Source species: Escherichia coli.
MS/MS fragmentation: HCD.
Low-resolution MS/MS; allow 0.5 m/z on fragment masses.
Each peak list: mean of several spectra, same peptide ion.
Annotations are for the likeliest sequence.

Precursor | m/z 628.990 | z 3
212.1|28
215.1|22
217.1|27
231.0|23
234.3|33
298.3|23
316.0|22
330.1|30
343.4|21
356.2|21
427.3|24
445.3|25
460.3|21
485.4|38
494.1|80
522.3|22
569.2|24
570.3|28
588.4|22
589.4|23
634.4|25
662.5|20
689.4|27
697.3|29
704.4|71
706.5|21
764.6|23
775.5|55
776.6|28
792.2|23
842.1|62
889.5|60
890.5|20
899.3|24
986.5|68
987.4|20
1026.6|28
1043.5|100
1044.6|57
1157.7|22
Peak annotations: 217.1 -> y2-NH3, 234.3 -> y2, 445.3 -> y8²⁺, 460.3 -> y4, 494.1 -> y9²⁺, 522.3 -> y10²⁺, 570.3 -> y11-NH3²⁺ or y11-H2O²⁺, 589.4 -> y5, 634.4 -> y12-H2O²⁺, 704.4 -> y6, 775.5 -> y7, 776.6 -> y7 isotope, 889.5 -> y8, 890.5 -> y8 isotope, 899.3 -> b9, 986.5 -> y9, 987.4 -> y9 isotope, 1026.6 -> y10-NH3, 1043.5 -> y10, 1044.6 -> y10 isotope
Proposed peptides:
#1 GQVDLSELGPNADELLSK (90%)
Theoretical neutral mass: 1883.9476 Da
Source protein: Glutamine--fructose-6-phosphate aminotransferase [isomerizing] (glmS, P17169)
Location: 275-292
Taxon: Escherichia coli
Residues whose order the peaks leave open: G1-L8, S17-K18